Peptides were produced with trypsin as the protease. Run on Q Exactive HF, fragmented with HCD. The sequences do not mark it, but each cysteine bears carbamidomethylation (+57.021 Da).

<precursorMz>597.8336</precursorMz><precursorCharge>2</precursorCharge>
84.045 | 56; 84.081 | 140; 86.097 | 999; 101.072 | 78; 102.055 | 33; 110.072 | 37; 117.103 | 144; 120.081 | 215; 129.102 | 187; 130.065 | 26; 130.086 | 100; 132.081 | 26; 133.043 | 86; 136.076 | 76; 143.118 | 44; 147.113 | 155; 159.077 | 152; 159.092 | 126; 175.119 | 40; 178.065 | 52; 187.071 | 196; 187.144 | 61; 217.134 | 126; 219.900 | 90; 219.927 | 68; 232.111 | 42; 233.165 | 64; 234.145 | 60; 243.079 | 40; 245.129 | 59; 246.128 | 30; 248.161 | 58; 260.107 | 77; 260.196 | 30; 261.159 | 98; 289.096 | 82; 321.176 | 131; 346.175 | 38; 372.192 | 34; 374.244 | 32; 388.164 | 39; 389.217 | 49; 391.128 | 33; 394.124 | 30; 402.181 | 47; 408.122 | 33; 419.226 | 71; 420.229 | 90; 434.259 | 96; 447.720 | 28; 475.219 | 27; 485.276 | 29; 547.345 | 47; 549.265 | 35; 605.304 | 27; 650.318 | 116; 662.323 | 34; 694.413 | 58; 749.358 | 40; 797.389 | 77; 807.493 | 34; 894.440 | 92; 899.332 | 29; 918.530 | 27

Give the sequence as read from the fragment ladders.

The precursor at m/z 597.8336 with charge 2+ has a neutral mass of 1193.653 Da.

The y ladder begins at 19.018 (water plus a proton) and is read from the C-terminus:
y1 147.113: +128.095 = K
y2 234.145: +87.032 = S
y3 321.176: +87.031 = S
y4 434.259: +113.083 = L/I
y5 547.345: +113.086 = L/I
y6 694.413: +147.068 = F
y7 807.493: +113.080 = L/I
Beyond the last y ion, up to the whole peptide (MH+): 387.17 = a gap, not read here

b series (read from the N-terminus; start 1.007, a proton):
b2 260.107: +259.100 = maybe C(+57.02) + V, or M + Q; order not shown
b3 388.164: +128.057 = Q

Putting the steps together: (259.100 Da)QLFLLSSK. This is not a full sequence. Mass does not tell L from I, so L stands for either.

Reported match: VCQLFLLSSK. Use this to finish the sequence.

259.100 = VC[+57.0215] (calculated 259.099)
The peptide's calculated mass is 1193.648 Da.

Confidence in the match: 0.99
Ion assignments: y1 at 147.113, y2 at 234.145, y3 at 321.176, y4 at 434.259, y5 at 547.345, y6 at 694.413, y7 at 807.493, b2 at 260.107, b3 at 388.164, y1-18 at 129.102, y1-17 at 130.086, y8-17 at 918.530, a2 at 232.111, int LFL at 374.244, int QLF at 389.217, int CQL at 402.181, imm Q-17 at 84.045, imm K-17 at 84.081, imm L/I at 86.097, imm Q at 101.072, imm F at 120.081, imm C(cam) at 133.043